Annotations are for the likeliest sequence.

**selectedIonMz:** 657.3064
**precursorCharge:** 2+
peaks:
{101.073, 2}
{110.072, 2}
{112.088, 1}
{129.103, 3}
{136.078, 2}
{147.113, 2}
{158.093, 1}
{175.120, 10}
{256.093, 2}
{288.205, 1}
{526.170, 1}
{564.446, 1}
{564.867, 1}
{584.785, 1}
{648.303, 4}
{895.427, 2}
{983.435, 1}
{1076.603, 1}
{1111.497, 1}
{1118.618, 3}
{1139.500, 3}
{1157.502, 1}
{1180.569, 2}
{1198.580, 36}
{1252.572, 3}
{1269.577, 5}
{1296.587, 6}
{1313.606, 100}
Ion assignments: nothing assigned
Rank 1: unknown

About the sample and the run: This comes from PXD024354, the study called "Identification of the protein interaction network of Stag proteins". Organism: Homo sapiens. Experimental condition: strain: HCT116 RAD21-mAID-mClover OsTIR1; material: chromatin-bound protein immunoprecipitate. Digested with trypsin. Spectra were acquired on Q Exactive. Charge deconvolution was applied to those fragments whose charge was readable.